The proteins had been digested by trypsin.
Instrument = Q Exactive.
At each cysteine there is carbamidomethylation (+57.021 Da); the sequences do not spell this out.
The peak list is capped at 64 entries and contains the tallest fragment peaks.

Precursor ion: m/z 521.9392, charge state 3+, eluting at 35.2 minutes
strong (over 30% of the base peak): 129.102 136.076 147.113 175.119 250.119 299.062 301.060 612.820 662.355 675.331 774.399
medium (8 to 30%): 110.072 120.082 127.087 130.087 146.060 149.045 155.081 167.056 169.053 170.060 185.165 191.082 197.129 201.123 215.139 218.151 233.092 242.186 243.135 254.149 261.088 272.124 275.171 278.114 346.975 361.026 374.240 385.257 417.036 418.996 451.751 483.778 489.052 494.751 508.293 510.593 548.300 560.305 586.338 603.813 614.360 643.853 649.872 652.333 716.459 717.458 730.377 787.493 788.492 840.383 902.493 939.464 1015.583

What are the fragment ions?
147.113 y1 +K
218.151 y2 +A
275.171 y3 +G
374.240 y4 +V
560.305 y6 +GE
675.331 y7 +D
774.399 y8 +V
902.493 y9 +K
451.751 y9++
1015.583 y10 +L
508.293 y10++
586.338 y12++ +GV
643.853 y13++ +D
278.114 b2 +NY
129.102 y1-H2O
130.087 y1-NH3
201.123 y2-NH3
261.088 b2-NH3
250.119 a2
272.124 internal DGV
136.076 Y immonium

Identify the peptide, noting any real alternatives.
- NYDGVLKVDGEVGAK, probability 99%

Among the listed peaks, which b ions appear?
b2.

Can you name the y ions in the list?
y1, y2, y3, y4, y6, y7, y8, y9, y10, y12 and y13.

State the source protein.
Fructose-bisphosphate aldolase (fbaA, Q0RBA8), residues 294 to 308.